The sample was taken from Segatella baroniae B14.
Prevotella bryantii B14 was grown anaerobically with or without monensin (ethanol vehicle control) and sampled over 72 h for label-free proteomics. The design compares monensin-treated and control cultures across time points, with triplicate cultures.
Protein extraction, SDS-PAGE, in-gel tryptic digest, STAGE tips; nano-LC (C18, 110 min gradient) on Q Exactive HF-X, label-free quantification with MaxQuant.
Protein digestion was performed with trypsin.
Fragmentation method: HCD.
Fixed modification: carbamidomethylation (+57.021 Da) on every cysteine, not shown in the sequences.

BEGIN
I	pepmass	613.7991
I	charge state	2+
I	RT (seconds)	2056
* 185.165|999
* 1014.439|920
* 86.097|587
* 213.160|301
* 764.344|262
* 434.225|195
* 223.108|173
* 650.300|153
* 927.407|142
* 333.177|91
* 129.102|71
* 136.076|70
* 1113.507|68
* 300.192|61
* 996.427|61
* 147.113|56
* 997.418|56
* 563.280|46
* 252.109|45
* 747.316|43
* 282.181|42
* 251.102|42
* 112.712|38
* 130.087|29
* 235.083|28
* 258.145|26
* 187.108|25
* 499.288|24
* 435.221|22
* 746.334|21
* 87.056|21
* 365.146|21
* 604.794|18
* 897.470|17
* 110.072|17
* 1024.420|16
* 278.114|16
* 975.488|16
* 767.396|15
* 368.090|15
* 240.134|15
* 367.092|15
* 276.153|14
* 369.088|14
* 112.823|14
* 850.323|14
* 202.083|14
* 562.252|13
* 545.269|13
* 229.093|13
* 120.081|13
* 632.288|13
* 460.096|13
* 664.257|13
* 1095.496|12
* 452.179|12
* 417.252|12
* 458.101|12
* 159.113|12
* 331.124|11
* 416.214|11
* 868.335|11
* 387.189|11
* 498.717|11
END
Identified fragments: 185.165 is a(2), 1014.439 is y(9), 86.097 is Imm-L/I, 213.160 is b(2), 764.344 is y(7), 434.225 is y(4), 223.108 is int. SY-CO, 650.300 is y(6), 927.407 is y(8), 333.177 is y(3), 129.102 is y(1)-H2O, 136.076 is Imm-Y, 1113.507 is y(10), 300.192 is b(3), 996.427 is y(9)-H2O, 147.113 is y(1), 997.418 is y(9)-NH3, 747.316 is y(7)-NH3, 282.181 is b(3)-H2O, 251.102 is int. SY, 130.087 is y(1)-NH3, 258.145 is y(2)-H2O, 187.108 is int. VS, 746.334 is y(7)-H2O, 87.056 is Imm-N, 365.146 is int. SYN, 604.794 is precursor-H2O++, 278.114 is int. YN, 276.153 is y(2), 202.083 is int. NS, 632.288 is y(6)-H2O, 1095.496 is y(10)-H2O, 452.179 is int. SYNS, 159.113 is int. VS-CO, 331.124 is int. NSE, 416.214 is y(4)-H2O, 498.717 is y(9)-H2O++
Sequence: LVSYNSETGEK, very strong, 99%
Calculated mass: 1225.5826 Da; Source protein: Dipeptidyl peptidase IV (PBR_2849, D8DT96); Position in protein: 274-284; Taxon: Segatella baroniae; Stretches of unproven order: S6-E7